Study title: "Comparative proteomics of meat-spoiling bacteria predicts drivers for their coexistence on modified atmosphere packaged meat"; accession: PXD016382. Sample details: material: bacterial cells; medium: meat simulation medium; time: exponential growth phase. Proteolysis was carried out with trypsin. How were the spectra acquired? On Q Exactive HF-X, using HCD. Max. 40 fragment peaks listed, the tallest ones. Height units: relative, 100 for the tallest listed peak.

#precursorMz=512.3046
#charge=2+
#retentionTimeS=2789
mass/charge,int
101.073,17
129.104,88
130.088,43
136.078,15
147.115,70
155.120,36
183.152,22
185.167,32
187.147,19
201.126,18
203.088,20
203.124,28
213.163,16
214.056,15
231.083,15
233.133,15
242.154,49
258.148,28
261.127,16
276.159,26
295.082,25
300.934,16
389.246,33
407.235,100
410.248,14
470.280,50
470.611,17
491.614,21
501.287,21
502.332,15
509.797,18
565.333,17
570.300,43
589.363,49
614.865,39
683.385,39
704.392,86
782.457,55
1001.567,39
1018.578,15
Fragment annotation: y1 +K = 147.115, y3 +PY = 407.235, y4 +Y = 570.300, y5 +L = 683.385, y6 +V = 782.457, b3 +GAI = 242.154, y1-H2O = 129.104, y1-NH3 = 130.088, a2 = 101.073, imm(Y) = 136.078
Peptide call: GAIVLYPYK 99%
Modifications: none
Calculated monoisotopic mass: 1022.5801 Da
Error: +14.2 ppm
Intensity explained: 40%
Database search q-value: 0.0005
Protein: DUF421 domain-containing protein (BTBSAS_50091, A0A1D2KET9)
Position in protein: 201-209
Residues whose order the peaks leave open: G1-I3, P7-Y8
Looks chimeric with: M[Oxidation]M[Oxidation]IKPSIDSLLEK/3 at m/z 512.95, with y2 = 276.159, b2 = 295.082, y3 = 389.246, y4 = 502.332, y5 = 589.363, y6 = 704.392, y9 = 1001.567